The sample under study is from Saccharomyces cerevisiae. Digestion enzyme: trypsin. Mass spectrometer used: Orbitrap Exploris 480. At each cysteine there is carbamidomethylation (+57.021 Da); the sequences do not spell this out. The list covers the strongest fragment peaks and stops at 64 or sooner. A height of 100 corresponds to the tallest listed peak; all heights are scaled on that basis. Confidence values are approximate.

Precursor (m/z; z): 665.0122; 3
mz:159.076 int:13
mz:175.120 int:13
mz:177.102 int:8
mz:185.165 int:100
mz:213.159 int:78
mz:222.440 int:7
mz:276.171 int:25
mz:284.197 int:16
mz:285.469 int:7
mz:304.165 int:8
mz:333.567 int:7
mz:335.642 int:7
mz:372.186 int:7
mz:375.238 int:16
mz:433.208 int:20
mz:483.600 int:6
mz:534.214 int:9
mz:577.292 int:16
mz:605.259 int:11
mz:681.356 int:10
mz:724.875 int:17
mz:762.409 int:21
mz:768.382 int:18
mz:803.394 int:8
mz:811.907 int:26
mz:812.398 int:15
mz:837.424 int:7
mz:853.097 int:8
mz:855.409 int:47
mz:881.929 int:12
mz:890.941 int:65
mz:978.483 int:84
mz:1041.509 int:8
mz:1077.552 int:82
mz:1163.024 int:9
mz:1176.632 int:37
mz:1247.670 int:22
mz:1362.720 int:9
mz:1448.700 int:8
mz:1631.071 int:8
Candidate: VLASSSSNAVVSEGKSDSLR - 99%
Modified residues: none; Monoisotopic mass: 1992.0124 Da; Precursor mass error: +1.2 ppm; Backbone bonds with an ion: 14 of 19; Protein: Mitochondrial 15S rRNA processing factor CCM1 (CCM1, P48237); Location: 401-420; Species: Saccharomyces cerevisiae; Observed mass: 1992.015 Da; Stretches of unproven order: V1-L2, S12-E13, G14-K15, S16-D17, S18-L19
Marked peaks: int AS = 159.08 | y(1) = 175.12 | a(2) = 185.17 | b(2) = 213.16 | b(3) = 284.20 | int SNAV = 372.19 | y(3) = 375.24 | y(5) = 577.29 | y(13) 2+ = 681.36 | y(14) 2+ = 724.88 | y(7) = 762.41 | y(15) 2+ = 768.38 | y(16)-NH3 2+ = 803.39 | y(16) 2+ = 811.91 | y(17) 2+ = 855.41 | y(18)-H2O 2+ = 881.93 | y(18) 2+ = 890.94 | y(9) = 978.48 | y(10) = 1077.55 | y(11) = 1176.63 | y(12) = 1247.67